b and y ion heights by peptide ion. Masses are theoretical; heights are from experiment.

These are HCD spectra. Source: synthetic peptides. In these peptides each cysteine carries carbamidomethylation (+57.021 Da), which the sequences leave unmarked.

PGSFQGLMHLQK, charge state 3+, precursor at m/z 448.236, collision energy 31
1. 147.113=0.450 = y(1)
2. 155.081=0.350 = b(2)
3. 242.114=0.290 = b(3)
4. 263.161=0.170 = y(4)^2+
5. 275.171=0.250 = y(2)
6. 328.681=0.150 = y(5)^2+
7. 385.223=0.050 = y(6)^2+
8. 388.255=0.420 = y(3)
9. 389.182=0.260 = b(4)
10. 413.734=0.060 = y(7)^2+
11. 477.763=0.060 = y(8)^2+
12. 478.226=0.290 = b(9)^2+
13. 517.241=0.100 = b(5)
14. 525.314=0.770 = y(4)
15. 534.768=0.100 = b(10)^2+
16. 551.297=0.110 = y(9)^2+
17. 574.262=0.290 = b(6)
18. 594.813=0.050 = y(10)^2+
19. 598.798=0.050 = b(11)^2+
20. 623.324=0.270 = y(11)^2+
21. 656.355=0.780 = y(5)
22. 687.346=0.180 = b(7)
23. 769.439=0.170 = y(6)
24. 818.387=0.150 = b(8)
25. 826.460=1.000 = y(7)
26. 954.519=0.130 = y(8)
27. 955.445=0.090 = b(9)
28. 1101.587=0.020 = y(9)

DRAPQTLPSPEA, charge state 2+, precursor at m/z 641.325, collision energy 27
1. 219.098=0.020 = y(2)
2. 272.135=0.020 = b(2)
3. 316.150=1.000 = y(3)
4. 335.169=0.010 = b(6)^2+
5. 343.172=0.030 = b(3)
6. 391.711=0.040 = b(7)^2+
7. 403.182=0.060 = y(4)
8. 440.238=0.020 = b(8)^2+
9. 483.754=0.010 = b(9)^2+
10. 500.235=0.530 = y(5)
11. 532.280=0.020 = b(10)^2+
12. 568.284=0.060 = b(5)
13. 596.801=0.030 = b(11)^2+
14. 613.319=0.050 = y(6)
15. 669.331=0.110 = b(6)
16. 782.416=0.880 = b(7)
17. 879.468=0.020 = b(8)
18. 939.478=0.020 = y(9)
19. 966.500=0.400 = b(9)

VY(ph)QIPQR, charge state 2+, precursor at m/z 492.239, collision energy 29
1. 175.119=0.070 = y(1)
2. 303.178=0.020 = y(2)
3. 343.105=0.320 = b(2)
4. 400.230=1.000 = y(3)
5. 471.164=0.580 = b(3)
6. 513.314=0.200 = y(4)
7. 584.248=0.080 = b(4)
8. 641.373=0.400 = y(5)
9. 884.403=0.350 = y(6)

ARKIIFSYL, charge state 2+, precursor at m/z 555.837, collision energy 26
1. 132.102=0.370 = y(1)
2. 295.165=0.800 = y(2)
3. 356.240=0.050 = b(3)
4. 382.197=0.150 = y(3)
5. 408.758=0.120 = b(7)^2+
6. 469.325=0.130 = b(4)
7. 490.290=1.000 = b(8)^2+
8. 529.266=0.120 = y(4)
9. 582.409=0.430 = b(5)
10. 729.477=0.640 = b(6)
11. 816.509=0.630 = b(7)
12. 979.572=0.300 = b(8)

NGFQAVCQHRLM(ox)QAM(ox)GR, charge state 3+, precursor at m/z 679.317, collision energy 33
1. 172.072=0.733 = b(2)
2. 175.119=0.033 = y(1)
3. 232.140=0.033 = y(2)
4. 319.140=1.000 = b(3)
5. 447.199=0.100 = b(4)
6. 497.750=0.117 = y(8)^2+
7. 518.236=0.100 = b(5)
8. 566.279=0.167 = y(9)^2+
9. 617.304=0.033 = b(6)
10. 630.308=0.183 = y(10)^2+
11. 710.324=0.583 = y(11)^2+
12. 759.858=0.517 = y(12)^2+
13. 838.391=0.033 = y(7)
14. 859.406=0.667 = y(14)^2+
15. 932.940=0.100 = y(15)^2+

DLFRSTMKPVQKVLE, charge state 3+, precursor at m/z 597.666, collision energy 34
1. 148.060=1.000 = y(1)
2. 229.118=0.287 = b(2)
3. 261.145=0.638 = y(2)
4. 360.213=0.021 = y(3)
5. 376.187=0.032 = b(3)
6. 406.747=0.702 = y(7)^2+
7. 470.795=0.043 = y(8)^2+
8. 488.308=0.192 = y(4)
9. 490.255=0.032 = b(8)^2+
10. 532.288=0.160 = b(4)
11. 538.781=0.213 = b(9)^2+
12. 588.316=0.106 = b(10)^2+
13. 616.366=0.255 = y(5)
14. 619.320=0.064 = b(5)
15. 630.355=0.043 = y(11)^2+
16. 652.345=0.096 = b(11)^2+
17. 708.406=0.138 = y(12)^2+
18. 715.435=0.170 = y(6)
19. 716.392=0.468 = b(12)^2+
20. 720.367=0.340 = b(6)
21. 765.927=0.319 = b(13)^2+
22. 781.940=0.053 = y(13)^2+
23. 812.488=0.436 = y(7)
24. 822.469=0.138 = b(14)^2+
25. 851.408=0.873 = b(7)
26. 940.583=0.032 = y(8)
27. 979.503=0.776 = b(8)
28. 1175.624=0.032 = b(10)

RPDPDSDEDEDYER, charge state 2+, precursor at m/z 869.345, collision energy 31
1. 175.119=0.182 = y(1)
2. 254.161=0.151 = b(2)
3. 369.188=1.000 = b(3)
4. 467.225=0.364 = y(3)
5. 581.268=0.151 = b(5)
6. 582.252=0.061 = y(4)
7. 711.294=0.212 = y(5)
8. 783.327=0.091 = b(7)
9. 826.321=0.061 = y(6)
10. 912.369=0.030 = b(8)
11. 955.364=0.121 = y(7)
12. 1027.396=0.151 = b(9)
13. 1157.423=0.212 = y(9)
14. 1271.466=0.212 = b(11)
15. 1369.503=0.879 = y(11)
16. 1484.530=0.061 = y(12)
17. 1563.572=0.061 = b(13)
18. 1581.582=0.061 = y(13)